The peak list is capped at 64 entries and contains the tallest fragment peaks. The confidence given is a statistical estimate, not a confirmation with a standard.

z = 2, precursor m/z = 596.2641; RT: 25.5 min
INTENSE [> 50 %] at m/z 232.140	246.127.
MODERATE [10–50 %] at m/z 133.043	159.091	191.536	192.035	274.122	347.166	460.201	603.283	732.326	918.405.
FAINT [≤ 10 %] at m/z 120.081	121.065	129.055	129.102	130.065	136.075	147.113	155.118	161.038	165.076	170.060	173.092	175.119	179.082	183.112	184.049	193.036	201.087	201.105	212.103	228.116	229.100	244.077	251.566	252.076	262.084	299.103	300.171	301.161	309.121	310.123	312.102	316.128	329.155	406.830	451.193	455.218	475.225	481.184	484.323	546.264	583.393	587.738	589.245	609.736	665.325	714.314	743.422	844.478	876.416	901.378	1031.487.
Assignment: C(cam)LWEGAQN(deam)GR, confident, 99%
Modified residues: carbamidomethylation on C1 and deamidation on N8
Elemental formula: C49H74N16O17S
Calculated monoisotopic mass: 1190.5139 Da
Mass error: -0.2 ppm
Share of listed intensity explained: 68%
Cleavages seen: 9 of 9
Source protein: Polymeric immunoglobulin receptor (PIGR, P01833)
Residues: 385-394
Order taken from the database: none
Annotation: {"246.127": "a2", "232.140": "y2", "918.405": "y8", "603.283": "y6", "732.326": "y7", "274.122": "b2", "159.091": "Imm-W", "133.043": "a1", "460.201": "b3", "347.166": "y3", "175.119": "y1", "714.314": "y7-H2O", "475.225": "y4", "546.264": "y5", "316.128": "internal WE", "451.193": "y8-NH3++", "589.245": "b4", "901.378": "y8-NH3", "329.155": "y3-H2O", "1031.487": "y9", "300.171": "internal LW"}

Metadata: Taxon: Homo sapiens. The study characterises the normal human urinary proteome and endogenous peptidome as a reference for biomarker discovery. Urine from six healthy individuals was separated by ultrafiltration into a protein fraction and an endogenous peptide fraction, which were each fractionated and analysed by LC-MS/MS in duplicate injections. Experimental condition: material: urine; clinical group: healthy; extract: protein fraction (ultrafiltration retentate, digested); fraction: fraction 3-5; method: LC-MS/MS, Q Exactive. Fragment ions were generated by HCD.